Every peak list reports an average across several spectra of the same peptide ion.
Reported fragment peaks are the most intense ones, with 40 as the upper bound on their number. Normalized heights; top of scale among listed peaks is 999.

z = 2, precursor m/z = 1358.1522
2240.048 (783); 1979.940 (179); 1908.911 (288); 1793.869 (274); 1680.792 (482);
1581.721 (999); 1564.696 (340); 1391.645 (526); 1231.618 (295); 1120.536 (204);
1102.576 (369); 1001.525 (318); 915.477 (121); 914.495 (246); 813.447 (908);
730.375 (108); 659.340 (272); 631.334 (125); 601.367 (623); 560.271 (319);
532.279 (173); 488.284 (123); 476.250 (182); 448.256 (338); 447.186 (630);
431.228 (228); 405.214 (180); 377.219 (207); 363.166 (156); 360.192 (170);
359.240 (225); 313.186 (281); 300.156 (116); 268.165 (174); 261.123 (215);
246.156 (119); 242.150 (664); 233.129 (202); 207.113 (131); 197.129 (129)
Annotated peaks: 246.156 y2 +AR, 359.240 y3 +L, 488.284 y4 +E, 601.367 y5 +L, 813.447 y7 +PD, 914.495 y8 +T, 1001.525 y9 +S, 1102.576 y10 +T, 1231.618 y11 +E, 1391.645 y12 +C(+57.02), 1581.721 y13 +W(+3.99), 1680.792 y14 +V, 1793.869 y15 +L, 1908.911 y16 +D, 1979.940 y17 +A, 2240.048 y19 +PY, 1120.536 y19++, 242.150 b3 +GLA, 405.214 b4 +Y, 476.250 b5 +A, 1564.696 y13-NH3, 377.219 a4, 448.256 a5, 233.129 int PY-CO, 261.123 int PY, 300.156 int ADL, 447.186 int PYAD, 560.271 int PYADL, 659.340 int PYADLV
Best hit: GLAYAPYADLVW(+3.99)C(+57.02)ETSTPDLELAR
Estimated probability: 99%
Chemical formula: C121H183N29O40S | Calculated mass: 2714.2898 Da | Matched intensity: 86% | Bond coverage: 18 of 23 | Stretches of unproven order: G1-A3, P6-Y7, P18-D19, A23-R24

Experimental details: Taxon: Escherichia coli. Tandem mass spectra were obtained by HCD.